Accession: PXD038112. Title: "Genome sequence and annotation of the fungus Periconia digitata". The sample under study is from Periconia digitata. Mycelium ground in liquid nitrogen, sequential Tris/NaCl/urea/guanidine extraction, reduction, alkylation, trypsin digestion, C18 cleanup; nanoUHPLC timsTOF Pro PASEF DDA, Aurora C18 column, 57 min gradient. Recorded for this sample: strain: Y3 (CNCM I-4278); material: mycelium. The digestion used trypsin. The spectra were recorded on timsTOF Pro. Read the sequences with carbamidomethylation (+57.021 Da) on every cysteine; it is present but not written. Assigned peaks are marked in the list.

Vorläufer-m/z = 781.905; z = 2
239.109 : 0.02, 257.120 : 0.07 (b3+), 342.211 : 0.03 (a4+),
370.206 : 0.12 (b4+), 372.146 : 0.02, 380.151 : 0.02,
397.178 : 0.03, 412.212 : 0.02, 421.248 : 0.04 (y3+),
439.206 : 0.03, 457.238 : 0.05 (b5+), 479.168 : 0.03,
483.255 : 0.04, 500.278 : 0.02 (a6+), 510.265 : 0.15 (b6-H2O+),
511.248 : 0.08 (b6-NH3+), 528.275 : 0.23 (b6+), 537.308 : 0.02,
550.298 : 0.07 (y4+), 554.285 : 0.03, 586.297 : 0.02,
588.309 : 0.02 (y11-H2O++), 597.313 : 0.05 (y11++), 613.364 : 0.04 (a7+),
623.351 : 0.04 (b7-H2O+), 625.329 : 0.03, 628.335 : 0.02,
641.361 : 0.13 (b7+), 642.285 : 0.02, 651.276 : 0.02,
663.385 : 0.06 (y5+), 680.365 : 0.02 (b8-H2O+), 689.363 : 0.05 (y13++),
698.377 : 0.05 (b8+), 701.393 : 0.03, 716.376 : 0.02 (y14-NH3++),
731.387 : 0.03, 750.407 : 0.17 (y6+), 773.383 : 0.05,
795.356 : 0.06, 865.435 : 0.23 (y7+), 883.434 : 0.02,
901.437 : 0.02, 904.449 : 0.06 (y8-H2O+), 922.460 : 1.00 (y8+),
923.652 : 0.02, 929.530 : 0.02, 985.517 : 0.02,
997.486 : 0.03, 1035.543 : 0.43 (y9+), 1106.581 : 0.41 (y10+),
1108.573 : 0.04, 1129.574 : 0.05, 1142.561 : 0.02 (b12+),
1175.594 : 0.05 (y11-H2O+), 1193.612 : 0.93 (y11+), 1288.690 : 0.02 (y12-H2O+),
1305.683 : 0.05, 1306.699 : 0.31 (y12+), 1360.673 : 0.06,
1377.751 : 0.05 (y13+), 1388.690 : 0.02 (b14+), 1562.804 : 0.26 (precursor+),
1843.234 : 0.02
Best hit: NAAISALGDSIEFVR
Confidence in the match: 99%
Modifications: none; Formula: C68H111N19O23; Monoisotopic mass: 1561.8100 Da; Share of listed intensity explained: 86%; Protein match: Importin-95 (PDIGIT_LOCUS9614, A0A9W4UHX7); Taxon: Periconia digitata; Measured neutral mass: 1561.795 Da; Residues the ladder does not order: N1-A2, F13-V14